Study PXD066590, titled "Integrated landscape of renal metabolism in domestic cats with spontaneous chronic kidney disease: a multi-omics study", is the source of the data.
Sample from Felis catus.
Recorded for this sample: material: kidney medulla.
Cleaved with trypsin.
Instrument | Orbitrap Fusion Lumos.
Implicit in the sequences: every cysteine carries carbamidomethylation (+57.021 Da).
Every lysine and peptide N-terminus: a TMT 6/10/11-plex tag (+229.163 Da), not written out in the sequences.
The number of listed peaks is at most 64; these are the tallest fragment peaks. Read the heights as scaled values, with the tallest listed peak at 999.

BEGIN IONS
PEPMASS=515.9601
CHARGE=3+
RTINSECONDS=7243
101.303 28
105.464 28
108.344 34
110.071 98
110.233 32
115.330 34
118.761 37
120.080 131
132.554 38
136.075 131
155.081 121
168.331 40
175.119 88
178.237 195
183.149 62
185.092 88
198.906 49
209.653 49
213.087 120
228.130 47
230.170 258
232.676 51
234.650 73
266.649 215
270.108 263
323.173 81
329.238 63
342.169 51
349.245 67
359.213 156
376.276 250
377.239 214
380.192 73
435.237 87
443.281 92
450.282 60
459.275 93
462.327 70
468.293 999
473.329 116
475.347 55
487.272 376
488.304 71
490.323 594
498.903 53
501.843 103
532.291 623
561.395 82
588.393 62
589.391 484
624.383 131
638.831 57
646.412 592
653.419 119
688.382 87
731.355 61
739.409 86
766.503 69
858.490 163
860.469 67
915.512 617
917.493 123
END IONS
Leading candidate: FLVGPDGVPLM(+15.99)R (confidence 99%)
Mods: oxidation on M11
Molecular formula: C68[13C]4H117N16[15N]O18S
Theoretical neutral mass: 1544.8588 Da
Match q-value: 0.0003
Protein: Glutathione peroxidase (GPX3, A0ABI7YDU6)
Residues: 185-196
Species: Felis catus
Neutral mass: 1544.858 Da
Fragment ions: 120.080 -> imm. F | 155.081 -> internal-GP | 175.119 -> y1 | 185.092 -> internal-PD-CO | 213.087 -> internal-PD | 230.170 -> intact tag | 234.650 -> y4-CH4SO^2+ | 266.649 -> y4^2+ | 270.108 -> internal-GPD | 349.245 -> a1 | 377.239 -> b1 | 435.237 -> y3 | 462.327 -> a2 | 468.293 -> y4-CH4SO | 490.323 -> b2 | 532.291 -> y4 | 561.395 -> a3 | 589.391 -> b3 | 624.383 -> y6-CH4SO | 646.412 -> b4 | 688.382 -> y6 | 739.409 -> y7-CH4SO | 858.490 -> b6 | 915.512 -> b7